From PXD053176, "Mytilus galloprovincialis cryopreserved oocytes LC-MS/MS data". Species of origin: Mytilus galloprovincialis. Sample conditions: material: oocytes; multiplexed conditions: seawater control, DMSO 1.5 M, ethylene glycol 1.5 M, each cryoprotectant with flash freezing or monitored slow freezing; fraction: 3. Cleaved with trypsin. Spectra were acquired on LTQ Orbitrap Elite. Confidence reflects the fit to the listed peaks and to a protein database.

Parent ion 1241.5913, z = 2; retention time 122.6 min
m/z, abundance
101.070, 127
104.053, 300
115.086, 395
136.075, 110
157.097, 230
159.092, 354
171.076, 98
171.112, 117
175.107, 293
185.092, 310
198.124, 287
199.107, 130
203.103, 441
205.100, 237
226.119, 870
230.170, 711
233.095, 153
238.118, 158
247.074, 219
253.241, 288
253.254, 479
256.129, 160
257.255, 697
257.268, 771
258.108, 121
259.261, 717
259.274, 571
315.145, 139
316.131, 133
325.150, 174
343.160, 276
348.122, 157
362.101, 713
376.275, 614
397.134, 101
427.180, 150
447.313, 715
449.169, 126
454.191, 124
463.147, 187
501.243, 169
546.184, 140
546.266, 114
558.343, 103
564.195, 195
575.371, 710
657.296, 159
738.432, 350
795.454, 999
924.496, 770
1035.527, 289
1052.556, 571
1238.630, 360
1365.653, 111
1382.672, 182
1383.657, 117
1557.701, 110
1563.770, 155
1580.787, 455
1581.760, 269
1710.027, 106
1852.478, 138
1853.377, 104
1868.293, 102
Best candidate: TTMDDLPQPTGSWQEGYQAK(+229.16)
Chance of being right: 0.99
Formula: C105[13C]4H165N26[15N]O37S
Theoretical neutral mass: 2481.1685 Da
Error: -0.2 ppm
Bond coverage: 12 of 19
From protein: Deltamethrin resistance protein prag01 domain-containing protein (MGAL_10B012472, A0A8B6CSF1)
Residues: 40-59
Residues the ladder does not order: M3-D4, L6-Q8, P9-S12
What each peak is: 376.275: y1, 447.313: y2, 575.371: y3, 738.432: y4, 795.454: y5, 924.496: y6, 1052.556: y7, 1238.630: y8, 1580.787: y12, 203.103: b2, 449.169: b4, 564.195: b5, 558.343: y3-17, 1035.527: y7-17, 1365.653: y10-17, 1563.770: y12-17, 185.092: b2-18, 316.131: b3-18, 546.184: b5-18, 175.107: a2, 171.112: int(PT-28), 198.124: int(PQ-28), 199.107: int(PT), 205.100: int(TM-28), 226.119: int(PQ), 233.095: int(TM), 238.118: int(PTG-18), 247.074: int(MD), 256.129: int(PTG), 258.108: int(QE), 315.145: int(WQ), 343.160: int(PTGS), 348.122: int(TMD), 362.101: int(MDD), 463.147: int(TMDD), 657.296: int(PTGSWQ), 101.070: imm(Q), 104.053: imm(M), 136.075: imm(Y), 159.092: imm(W), 230.170: tag ion